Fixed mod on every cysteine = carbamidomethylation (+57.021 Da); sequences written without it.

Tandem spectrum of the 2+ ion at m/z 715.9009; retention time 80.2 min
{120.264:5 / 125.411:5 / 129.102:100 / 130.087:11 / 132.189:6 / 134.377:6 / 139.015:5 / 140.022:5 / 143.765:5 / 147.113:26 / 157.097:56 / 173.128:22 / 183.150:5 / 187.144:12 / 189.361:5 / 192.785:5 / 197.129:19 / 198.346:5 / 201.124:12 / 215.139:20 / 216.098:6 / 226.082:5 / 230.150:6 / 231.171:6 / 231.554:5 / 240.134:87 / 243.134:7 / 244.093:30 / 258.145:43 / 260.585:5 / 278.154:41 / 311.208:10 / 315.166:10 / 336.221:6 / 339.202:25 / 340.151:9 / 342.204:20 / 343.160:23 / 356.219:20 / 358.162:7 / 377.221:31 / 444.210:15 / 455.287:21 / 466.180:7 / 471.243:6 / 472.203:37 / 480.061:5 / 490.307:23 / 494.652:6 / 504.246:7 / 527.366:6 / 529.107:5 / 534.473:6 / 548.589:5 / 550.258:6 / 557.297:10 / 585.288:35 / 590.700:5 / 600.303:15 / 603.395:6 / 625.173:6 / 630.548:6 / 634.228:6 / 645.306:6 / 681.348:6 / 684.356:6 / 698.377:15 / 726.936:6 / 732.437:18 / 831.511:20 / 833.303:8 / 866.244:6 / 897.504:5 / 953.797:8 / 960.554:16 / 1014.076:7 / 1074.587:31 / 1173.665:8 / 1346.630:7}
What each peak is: 129.102 (a1), 130.087 (y1-NH3), 147.113 (y1), 157.097 (b1), 173.128 (TV-CO internal), 201.124 (TV internal), 215.139 (EL-CO internal), 216.098 (NE-CO internal), 226.082 (NE-H2O internal), 230.150 (a2), 240.134 (b2-H2O), 243.134 (EL internal), 244.093 (NE internal), 258.145 (b2), 278.154 (y2), 315.166 (TVN internal), 339.202 (b3-H2O), 340.151 (EVE-H2O internal), 342.204 (VEL internal), 343.160 (VNE internal), 356.219 (ELL internal), 358.162 (EVE internal), 377.221 (y3), 444.210 (TVNE internal), 455.287 (VELL internal), 471.243 (EVEL internal), 472.203 (NEVE internal), 490.307 (y4), 600.303 (b5), 603.395 (y5), 681.348 (b6-H2O), 732.437 (y6), 831.511 (y7), 960.554 (y8), 1074.587 (y9), 1173.665 (y10)
Candidate: (carb)-ITVNEVELLVMK 99%
Formula: C63H111N15O20S; Monoisotopic mass: 1429.7851 Da; Mass error: +1.5 ppm; From protein: 26S proteasome non-ATPase regulatory subunit 13 (PSMD13, Q9UNM6); Neutral mass: 1429.787 Da; Residues the ladder does not order: none

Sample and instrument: Organism(s): Homo sapiens. The sample: clinical group: histologically normal; time: adult; material: monocytes; extract: basic reversed-phase peptide fractionation; method: basic reversed-phase fractionation, LTQ Orbitrap Elite; fraction: 22. The digesting enzyme was trypsin. Fragmentation | HCD.